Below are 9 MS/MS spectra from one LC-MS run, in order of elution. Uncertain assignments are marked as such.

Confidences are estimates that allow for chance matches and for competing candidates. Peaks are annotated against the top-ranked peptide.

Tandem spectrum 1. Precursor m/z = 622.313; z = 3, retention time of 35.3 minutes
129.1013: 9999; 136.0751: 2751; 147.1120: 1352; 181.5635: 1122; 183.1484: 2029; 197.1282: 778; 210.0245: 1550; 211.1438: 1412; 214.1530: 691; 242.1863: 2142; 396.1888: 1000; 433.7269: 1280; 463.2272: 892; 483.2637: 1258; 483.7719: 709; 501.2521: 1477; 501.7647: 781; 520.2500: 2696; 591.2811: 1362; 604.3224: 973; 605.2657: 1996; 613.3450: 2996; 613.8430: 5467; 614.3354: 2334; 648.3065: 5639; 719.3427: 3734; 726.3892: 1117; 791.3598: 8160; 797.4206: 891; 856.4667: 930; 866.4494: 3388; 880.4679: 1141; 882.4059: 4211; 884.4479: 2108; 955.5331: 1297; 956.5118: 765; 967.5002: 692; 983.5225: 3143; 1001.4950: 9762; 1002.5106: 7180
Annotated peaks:
463.2272  y5
520.2500  y6
591.2811  y7
648.3065  y8
719.3427  y9
882.4059  y10
726.3892  b8
797.4206  b9
884.4479  b10
983.5225  b11
866.4494  b10-H2O
433.7269  b10-H2O^2+
483.2637  b11-H2O^2+
856.4667  a10
955.5331  a11
136.0751  immonium Y
Putative peptide: GARPVSSAASVYAGAGGSGSR (0.90)
Mods: none | Calculated mass: 1863.9187 Da | Share of listed intensity explained: 36% | Protein match: Keratin, type I cytoskeletal 18 (KRT18, P05783) | Termini: one end was not made by the enzyme

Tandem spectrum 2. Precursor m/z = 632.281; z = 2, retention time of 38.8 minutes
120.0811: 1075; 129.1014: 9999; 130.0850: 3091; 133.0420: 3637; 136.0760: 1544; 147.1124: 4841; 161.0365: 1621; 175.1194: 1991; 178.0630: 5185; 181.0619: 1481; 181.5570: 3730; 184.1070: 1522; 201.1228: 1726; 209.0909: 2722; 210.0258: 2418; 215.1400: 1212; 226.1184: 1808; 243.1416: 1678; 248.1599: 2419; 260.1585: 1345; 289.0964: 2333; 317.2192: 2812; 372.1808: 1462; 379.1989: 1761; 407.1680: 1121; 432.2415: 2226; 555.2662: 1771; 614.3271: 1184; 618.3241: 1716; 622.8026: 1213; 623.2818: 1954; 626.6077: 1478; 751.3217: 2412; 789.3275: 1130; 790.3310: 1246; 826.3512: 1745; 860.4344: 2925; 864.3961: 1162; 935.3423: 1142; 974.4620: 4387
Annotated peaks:
147.1124  y1
317.2192  y3
432.2415  y4
618.3241  y5
860.4344  y8
974.4620  y9
289.0964  b2
129.1014  y1-H2O
130.0850  y1-NH3
133.0420  a1
623.2818  prec-NH3^2+
Putative peptide: C(cam)QNGGQWDGLK via the M+1 peak (0.90)
Mods: carbamidomethylation on C1 | Calculated mass: 1261.5510 Da | Share of listed intensity explained: 43%

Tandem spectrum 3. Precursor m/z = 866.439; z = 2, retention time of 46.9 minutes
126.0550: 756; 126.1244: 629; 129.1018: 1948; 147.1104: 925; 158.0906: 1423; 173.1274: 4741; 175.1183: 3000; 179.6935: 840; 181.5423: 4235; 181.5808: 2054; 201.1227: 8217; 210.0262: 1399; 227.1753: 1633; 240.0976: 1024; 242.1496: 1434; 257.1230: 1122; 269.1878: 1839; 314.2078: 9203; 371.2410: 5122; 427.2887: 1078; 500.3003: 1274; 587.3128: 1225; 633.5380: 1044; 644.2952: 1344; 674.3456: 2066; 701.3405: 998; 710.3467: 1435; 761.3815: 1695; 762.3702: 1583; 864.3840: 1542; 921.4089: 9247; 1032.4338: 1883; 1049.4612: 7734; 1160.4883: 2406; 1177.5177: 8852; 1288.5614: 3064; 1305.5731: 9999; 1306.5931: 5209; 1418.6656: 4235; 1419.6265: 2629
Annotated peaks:
175.1183  y1
371.2410  y3
587.3128  y5
674.3456  y6
761.3815  y7
864.3840  y8
921.4089  y9
1049.4612  y10
1177.5177  y11
1305.5731  y12
1418.6656  y13
201.1227  b2
314.2078  b3
427.2887  b4
158.0906  y1-NH3
1032.4338  y10-NH3
1160.4883  y11-NH3
1288.5614  y12-NH3
644.2952  y12-H2O^2+
173.1274  a2
227.1753  internal LI
242.1496  internal IQ
257.1230  internal QQ
Putative peptide: SLIIQQQGCSSSEPVR (0.99)
Mods: none | Calculated mass: 1730.8621 Da | Share of listed intensity explained: 76% | Protein match: Mucin-5AC (MUC5AC, P98088)

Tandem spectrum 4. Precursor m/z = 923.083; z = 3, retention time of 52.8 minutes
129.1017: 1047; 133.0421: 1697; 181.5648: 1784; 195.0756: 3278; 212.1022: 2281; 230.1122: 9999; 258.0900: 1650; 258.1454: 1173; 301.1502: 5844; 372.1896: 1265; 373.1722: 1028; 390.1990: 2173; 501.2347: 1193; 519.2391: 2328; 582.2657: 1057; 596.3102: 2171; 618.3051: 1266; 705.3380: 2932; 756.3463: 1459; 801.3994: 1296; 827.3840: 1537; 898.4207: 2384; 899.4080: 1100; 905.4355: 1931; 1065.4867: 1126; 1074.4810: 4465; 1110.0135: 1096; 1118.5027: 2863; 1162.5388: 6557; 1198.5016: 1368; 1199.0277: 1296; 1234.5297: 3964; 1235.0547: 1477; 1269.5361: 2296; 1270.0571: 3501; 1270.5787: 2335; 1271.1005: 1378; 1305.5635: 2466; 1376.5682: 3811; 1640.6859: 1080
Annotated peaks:
390.1990  y3
519.2391  y4
618.3051  y5
705.3380  y6
1065.4867  y9
1162.5388  y10
1640.6859  y14
1118.5027  y19^2+
230.1122  b2
301.1502  b3
372.1896  b4
129.1017  y1-H2O
258.1454  y2-H2O
373.1722  y3-NH3
501.2347  y4-H2O
801.3994  y7-NH3
1110.0135  y19-NH3^2+
212.1022  b2-H2O
258.0900  internal C(cam)P
596.3102  internal PNIRN(deam)
133.0421  immonium C(cam)
Putative peptide: TQAAC(cam)PNIRN(deam)SFEDPC(cam)SLSVENEK (0.50); else TQAAC(cam)PN(deam)IRNSFEDPC(cam)SLSVENEK (0.30); else anything else (0.20)

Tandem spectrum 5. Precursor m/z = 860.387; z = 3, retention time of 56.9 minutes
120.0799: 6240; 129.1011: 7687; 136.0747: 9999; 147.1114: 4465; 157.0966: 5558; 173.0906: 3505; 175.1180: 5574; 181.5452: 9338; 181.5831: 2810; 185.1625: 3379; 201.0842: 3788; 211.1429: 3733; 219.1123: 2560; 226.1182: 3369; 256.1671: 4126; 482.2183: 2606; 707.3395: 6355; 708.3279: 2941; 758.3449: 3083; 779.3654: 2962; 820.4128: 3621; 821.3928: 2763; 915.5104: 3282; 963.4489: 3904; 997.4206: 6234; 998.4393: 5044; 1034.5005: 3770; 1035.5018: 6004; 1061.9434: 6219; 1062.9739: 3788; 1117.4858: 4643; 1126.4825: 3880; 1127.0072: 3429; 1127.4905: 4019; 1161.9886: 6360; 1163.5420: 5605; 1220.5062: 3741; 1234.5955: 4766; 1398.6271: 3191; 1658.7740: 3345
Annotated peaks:
147.1114  y1
707.3395  y6
820.4128  y7
1035.5018  y9
1163.5420  y10
1234.5955  y11
779.3654  y13^2+
1658.7740  y14
997.4206  y17^2+
1061.9434  y18^2+
1126.4825  y19^2+
1161.9886  y20^2+
157.0966  b2
256.1671  b3
1117.4858  y19-H2O^2+
129.1011  a2
173.0906  internal AE-CO
201.0842  internal AE
136.0747  immonium Y
Putative peptide: VGVAEEGDYTC(cam)YAQNTLGKDEMK via the M+1 peak (0.99)
Mods: carbamidomethylation on C11 | Calculated mass: 2577.1363 Da | Share of listed intensity explained: 55% | Protein match: Immunoglobulin superfamily member 10 (IGSF10, Q6WRI0)

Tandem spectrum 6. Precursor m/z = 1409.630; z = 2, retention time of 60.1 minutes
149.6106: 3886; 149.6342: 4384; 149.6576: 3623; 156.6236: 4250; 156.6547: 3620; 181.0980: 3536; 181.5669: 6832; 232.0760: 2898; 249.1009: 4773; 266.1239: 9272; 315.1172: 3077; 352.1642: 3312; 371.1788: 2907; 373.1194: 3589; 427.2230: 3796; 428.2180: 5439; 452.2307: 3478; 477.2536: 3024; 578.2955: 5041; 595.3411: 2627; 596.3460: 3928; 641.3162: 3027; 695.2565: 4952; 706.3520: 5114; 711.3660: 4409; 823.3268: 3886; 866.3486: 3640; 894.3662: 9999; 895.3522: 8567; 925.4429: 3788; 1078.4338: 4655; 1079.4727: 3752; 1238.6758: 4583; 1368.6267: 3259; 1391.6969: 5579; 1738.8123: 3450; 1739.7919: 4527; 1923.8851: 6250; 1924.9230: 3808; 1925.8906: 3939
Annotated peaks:
477.2536  y4
578.2955  y5
706.3520  y7
1368.6267  y13
1738.8123  y16
266.1239  b2
695.2565  b6
823.3268  b7
894.3662  b8
1078.4338  b10
249.1009  b2-NH3
373.1194  internal PC(cam)D
Putative peptide: HQGPC(cam)DQAPSPC(cam)LGVQC(cam)AFGATC(cam)AVK via the M+2 peak (0.90)
Mods: carbamidomethylation on C5, carbamidomethylation on C12, carbamidomethylation on C17 and carbamidomethylation on C23 | Calculated mass: 2815.2299 Da | Share of listed intensity explained: 34% | Protein match: Agrin (AGRN, O00468)

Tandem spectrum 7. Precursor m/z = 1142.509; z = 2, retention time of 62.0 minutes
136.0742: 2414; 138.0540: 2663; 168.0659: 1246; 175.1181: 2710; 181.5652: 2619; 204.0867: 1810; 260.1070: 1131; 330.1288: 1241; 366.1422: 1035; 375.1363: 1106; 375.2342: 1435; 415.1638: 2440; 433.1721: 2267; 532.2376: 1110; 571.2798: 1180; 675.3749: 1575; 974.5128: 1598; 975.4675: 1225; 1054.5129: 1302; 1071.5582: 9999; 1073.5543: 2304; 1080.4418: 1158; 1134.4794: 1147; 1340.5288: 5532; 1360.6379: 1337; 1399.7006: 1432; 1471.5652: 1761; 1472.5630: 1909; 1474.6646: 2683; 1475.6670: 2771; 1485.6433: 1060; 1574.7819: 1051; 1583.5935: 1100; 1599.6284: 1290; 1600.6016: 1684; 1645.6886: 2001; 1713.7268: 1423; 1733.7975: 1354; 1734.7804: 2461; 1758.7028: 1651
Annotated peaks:
175.1181  y1
375.2342  y3
675.3749  y6
974.5128  y9
1071.5582  y10
1360.6379  y12
1475.6670  y13
1734.7804  y15
433.1721  b4-H2O
532.2376  b5-H2O
375.1363  internal C(cam)VD
136.0742  immonium Y
Putative peptide: EGYTVC(cam)VDC(cam)Q(deam)PPAMNSVSLR (0.90)
Mods: carbamidomethylation on C6, carbamidomethylation on C9 and deamidation on Q10 | Calculated mass: 2282.9970 Da | Share of listed intensity explained: 39% | Protein match: Somatomedin-B and thrombospondin type-1 domain-containing protein (SBSPON, Q8IVN8)

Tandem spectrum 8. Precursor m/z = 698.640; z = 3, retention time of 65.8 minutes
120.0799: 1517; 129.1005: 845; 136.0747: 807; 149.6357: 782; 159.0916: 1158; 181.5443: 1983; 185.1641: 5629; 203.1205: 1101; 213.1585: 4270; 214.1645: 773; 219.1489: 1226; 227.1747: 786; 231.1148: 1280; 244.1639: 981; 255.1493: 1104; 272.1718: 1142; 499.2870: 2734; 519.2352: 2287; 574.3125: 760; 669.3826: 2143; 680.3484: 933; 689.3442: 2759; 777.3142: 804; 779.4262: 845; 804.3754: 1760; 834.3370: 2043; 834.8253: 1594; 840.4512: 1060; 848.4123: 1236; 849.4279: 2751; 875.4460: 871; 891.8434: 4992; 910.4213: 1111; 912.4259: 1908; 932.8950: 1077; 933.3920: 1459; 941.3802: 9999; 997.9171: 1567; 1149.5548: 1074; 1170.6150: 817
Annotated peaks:
272.1718  y2
519.2352  y4
689.3442  y6
804.3754  y7
777.3142  y13^2+
834.3370  y14^2+
891.8434  y15^2+
941.3802  y16^2+
997.9171  y17^2+
213.1585  b2
255.1493  y2-NH3
185.1641  a2
120.0799  immonium F
136.0747  immonium Y
214.1645  b2 13C
Putative peptide: VLVDNYFC(cam)GAEDGLSC(cam)PR plus a sodium ion in place of a proton (+21.982 Da), site not determined (0.90)
Protein match: Mucin-5AC (MUC5AC, P98088)

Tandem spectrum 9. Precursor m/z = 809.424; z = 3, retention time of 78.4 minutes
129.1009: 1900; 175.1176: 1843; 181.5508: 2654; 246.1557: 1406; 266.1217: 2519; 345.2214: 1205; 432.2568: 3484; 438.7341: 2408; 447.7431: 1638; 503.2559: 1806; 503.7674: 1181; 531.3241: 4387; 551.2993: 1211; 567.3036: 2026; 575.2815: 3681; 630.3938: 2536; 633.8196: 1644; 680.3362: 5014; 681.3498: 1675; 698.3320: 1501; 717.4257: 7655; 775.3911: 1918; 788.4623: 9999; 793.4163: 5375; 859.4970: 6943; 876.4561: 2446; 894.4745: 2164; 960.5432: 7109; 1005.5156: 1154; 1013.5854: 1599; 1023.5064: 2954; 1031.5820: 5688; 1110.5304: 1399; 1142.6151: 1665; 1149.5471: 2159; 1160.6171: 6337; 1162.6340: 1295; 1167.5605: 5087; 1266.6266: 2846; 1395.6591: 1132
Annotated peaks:
175.1176  y1
1005.5156  b17^2+
1031.5820  y8-H2O
680.3362  b12-H2O^2+
Putative peptide: LAAAFEFLDNEREFISRELR (0.60); else KLAFAFGDRNC(cam)STITLQNITR (0.05); else anything else (0.35)

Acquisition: Sampled organism(s): Homo sapiens. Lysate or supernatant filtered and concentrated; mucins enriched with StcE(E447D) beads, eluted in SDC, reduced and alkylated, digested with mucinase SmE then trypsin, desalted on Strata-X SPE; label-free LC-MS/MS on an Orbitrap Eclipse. The digesting enzyme was trypsin. These are HCD spectra acquired on Orbitrap Eclipse.